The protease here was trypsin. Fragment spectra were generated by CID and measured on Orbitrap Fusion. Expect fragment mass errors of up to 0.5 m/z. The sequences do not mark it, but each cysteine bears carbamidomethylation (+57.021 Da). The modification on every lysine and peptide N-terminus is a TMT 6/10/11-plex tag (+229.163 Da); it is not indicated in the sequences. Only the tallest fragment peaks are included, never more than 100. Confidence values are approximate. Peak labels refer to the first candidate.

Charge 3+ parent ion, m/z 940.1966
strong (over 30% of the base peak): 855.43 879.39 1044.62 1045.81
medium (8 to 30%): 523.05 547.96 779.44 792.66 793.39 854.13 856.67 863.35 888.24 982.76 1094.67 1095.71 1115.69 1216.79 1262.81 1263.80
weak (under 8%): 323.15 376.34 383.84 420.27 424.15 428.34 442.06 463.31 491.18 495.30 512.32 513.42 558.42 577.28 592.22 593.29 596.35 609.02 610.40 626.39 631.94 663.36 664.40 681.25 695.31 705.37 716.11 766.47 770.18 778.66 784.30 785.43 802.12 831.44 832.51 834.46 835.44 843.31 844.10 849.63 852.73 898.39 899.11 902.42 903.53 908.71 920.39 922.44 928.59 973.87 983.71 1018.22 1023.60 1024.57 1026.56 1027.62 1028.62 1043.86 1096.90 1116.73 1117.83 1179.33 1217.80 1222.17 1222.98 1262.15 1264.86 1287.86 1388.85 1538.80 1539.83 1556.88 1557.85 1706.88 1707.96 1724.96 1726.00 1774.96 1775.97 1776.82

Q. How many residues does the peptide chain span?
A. The peptide is 25 residues long.

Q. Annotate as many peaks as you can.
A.
376.34,y1
463.31,y2
495.30,b3-H2O
513.42,b3
523.05,y7++
547.96,b10++
558.42,y8++
577.28,y3
626.39,b4
631.94,b12++
705.37,y4
716.11,b14++
793.39,b16-H2O++ or b16-NH3++
802.12,b16++
834.46,y5
835.44,y5 isotope
852.73,b17++
854.13,y15-H2O++
855.43,b7
863.35,y15++
879.39,b18-H2O++
888.24,b18++
982.76,y18++
1023.60,b9
1024.57,b9 isotope
1027.62,y7-NH3
1028.62,y7-NH3 isotope
1044.62,y7
1045.81,y7 isotope
1094.67,b10
1095.71,b10 isotope
1115.69,y8
1116.73,y8 isotope
1216.79,y9
1217.80,y9 isotope
1222.17,b24++
1262.81,b12
1263.80,b12 isotope
1287.86,y10
1388.85,y11
1539.83,y13-NH3
1556.88,y13
1557.85,y13 isotope
1724.96,y15
1726.00,y15 isotope
1774.96,b18
1775.97,b18 isotope

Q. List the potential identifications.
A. SPVISAAPAAPAPATATAPLEQNSK
Conf.: 99%